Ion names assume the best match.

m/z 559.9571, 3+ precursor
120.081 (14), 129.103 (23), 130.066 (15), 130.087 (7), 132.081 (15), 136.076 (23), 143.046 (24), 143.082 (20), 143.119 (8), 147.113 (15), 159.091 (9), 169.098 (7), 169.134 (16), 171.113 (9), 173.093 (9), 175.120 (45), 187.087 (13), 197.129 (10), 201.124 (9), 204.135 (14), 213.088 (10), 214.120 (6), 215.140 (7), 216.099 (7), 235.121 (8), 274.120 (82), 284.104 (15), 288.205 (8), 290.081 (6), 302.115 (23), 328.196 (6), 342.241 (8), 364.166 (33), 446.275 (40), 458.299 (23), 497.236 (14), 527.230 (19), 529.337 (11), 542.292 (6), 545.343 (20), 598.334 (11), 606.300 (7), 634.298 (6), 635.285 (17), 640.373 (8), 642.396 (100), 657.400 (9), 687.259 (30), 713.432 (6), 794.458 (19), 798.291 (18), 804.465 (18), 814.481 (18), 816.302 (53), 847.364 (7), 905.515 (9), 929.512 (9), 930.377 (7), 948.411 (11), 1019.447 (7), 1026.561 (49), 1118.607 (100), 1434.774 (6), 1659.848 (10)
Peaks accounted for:
  175.120 y1
  216.099 a2
  288.205 y2
  328.196 y3-NH3
  446.275 y4
  497.236 b5-H2O
  545.343 y5
  634.298 b6-H2O
  635.285 b6-NH3
  642.396 y6
  713.432 y7
  814.481 y8
  847.364 b8-NH3
  929.512 y9
  948.411 b9-NH3
  1019.447 b10-NH3
  1026.561 y10
  1434.774 y14
Call: QDLSAHPDTAPVTGLR (0.99)
Mods: none
Theoretical neutral mass: 1676.8482 Da
From protein: Tyrocidine synthase 3 (tycC3, A0ABY3YY77)
Taxon: Streptomyces rimosus
Neutral mass: 1676.849 Da
Order not shown by the fragments: Q1-D2, L3-H6, T13-G14

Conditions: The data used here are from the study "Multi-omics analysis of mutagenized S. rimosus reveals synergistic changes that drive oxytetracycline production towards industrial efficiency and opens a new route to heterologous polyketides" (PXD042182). organism=Streptomyces rimosus subsp. rimosus. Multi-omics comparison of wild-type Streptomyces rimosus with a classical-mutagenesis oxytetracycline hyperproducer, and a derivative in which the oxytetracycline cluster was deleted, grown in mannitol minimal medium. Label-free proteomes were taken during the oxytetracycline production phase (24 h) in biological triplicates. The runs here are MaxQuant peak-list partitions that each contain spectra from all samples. The sample: material: cells. The proteins were cleaved with trypsin. The mass spectrometer used for acquisition was Q Exactive HF. Fragment m/z values are singly charged equivalents where a charge could be assigned, and as recorded otherwise.